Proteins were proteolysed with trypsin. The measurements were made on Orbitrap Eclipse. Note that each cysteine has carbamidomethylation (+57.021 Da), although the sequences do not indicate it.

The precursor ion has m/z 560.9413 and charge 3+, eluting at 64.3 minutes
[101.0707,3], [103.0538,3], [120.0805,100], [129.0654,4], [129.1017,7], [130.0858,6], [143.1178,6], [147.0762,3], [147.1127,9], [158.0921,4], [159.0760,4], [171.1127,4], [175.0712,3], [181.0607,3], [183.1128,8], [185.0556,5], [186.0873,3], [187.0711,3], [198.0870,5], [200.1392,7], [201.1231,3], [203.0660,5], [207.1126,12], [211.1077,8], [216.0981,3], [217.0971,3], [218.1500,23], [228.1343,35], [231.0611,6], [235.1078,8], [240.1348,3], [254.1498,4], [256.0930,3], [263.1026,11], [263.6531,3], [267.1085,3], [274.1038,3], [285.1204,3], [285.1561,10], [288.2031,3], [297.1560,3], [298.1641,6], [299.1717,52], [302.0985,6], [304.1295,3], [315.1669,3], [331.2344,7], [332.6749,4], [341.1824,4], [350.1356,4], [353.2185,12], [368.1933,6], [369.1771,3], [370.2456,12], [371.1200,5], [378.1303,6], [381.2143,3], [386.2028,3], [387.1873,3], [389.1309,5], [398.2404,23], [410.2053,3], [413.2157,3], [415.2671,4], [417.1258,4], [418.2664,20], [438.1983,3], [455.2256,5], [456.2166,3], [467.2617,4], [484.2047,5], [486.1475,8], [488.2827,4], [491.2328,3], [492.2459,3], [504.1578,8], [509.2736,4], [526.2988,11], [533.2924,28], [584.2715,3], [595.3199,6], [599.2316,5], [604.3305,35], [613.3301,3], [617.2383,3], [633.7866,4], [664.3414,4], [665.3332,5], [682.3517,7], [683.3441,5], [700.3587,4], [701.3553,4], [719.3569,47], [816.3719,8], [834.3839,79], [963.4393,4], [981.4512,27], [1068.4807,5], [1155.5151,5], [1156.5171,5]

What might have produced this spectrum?
LNAVQSSFDDADSIAK
Certainty: near certain, 99%

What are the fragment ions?
101.0707 -> Q immonium | 120.0805 -> F immonium | 129.1017 -> y1-H2O | 130.0858 -> y1-NH3 | 143.1178 -> int(AV-CO) | 147.0762 -> int(SS-CO) | 147.1127 -> y1 | 158.0921 -> int(NA-CO) | 159.0760 -> int(DA-CO) | 171.1127 -> int(AV) | 175.0712 -> int(SS) | 185.0556 -> int(DS-H2O) | 186.0873 -> int(NA) | 187.0711 -> int(DA) | 198.0870 -> int(QS-H2O) | 200.1392 -> a2 | 201.1231 -> y2-NH3 | 203.0660 -> int(DS) | 207.1126 -> int(SF-CO) | 211.1077 -> b2-NH3 | 216.0981 -> int(QS) | 217.0971 -> int(SF-H2O) | 218.1500 -> y2 | 228.1343 -> b2 | 231.0611 -> int(DD) | 235.1078 -> int(SF) | 256.0930 -> int(ADS-H2O) | 263.1026 -> int(FD) | 274.1038 -> int(ADS) | 285.1561 -> int(NAV) | 297.1560 -> int(VQS-H2O) | 299.1717 -> b3 | 302.0985 -> int(DDA) | 315.1669 -> int(VQS) | 331.2344 -> y3 | 350.1356 -> int(SFD) | 370.2456 -> a4 | 378.1303 -> int(FDD) | 381.2143 -> b4-NH3 | 386.2028 -> int(AVQS) | 387.1873 -> int(ADSI) | 389.1309 -> int(DADS) | 398.2404 -> b4 | 413.2157 -> int(NAVQ) | 417.1258 -> int(DDAD) | 418.2664 -> y4 | 491.2328 -> y9²⁺ | 509.2736 -> b5-NH3 | 526.2988 -> b5 | 533.2924 -> y5 | 595.3199 -> b6-H2O | 604.3305 -> y6 | 613.3301 -> b6 | 682.3517 -> b7-H2O | 700.3587 -> b7 | 719.3569 -> y7 | 816.3719 -> y8-H2O | 834.3839 -> y8 | 963.4393 -> y9-H2O | 981.4512 -> y9 | 1068.4807 -> y10 | 1155.5151 -> y11 | 1156.5171 -> y11 13C

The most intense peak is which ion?
m/z 120.0805 represents F immonium, namely the immonium ion of phenylalanine.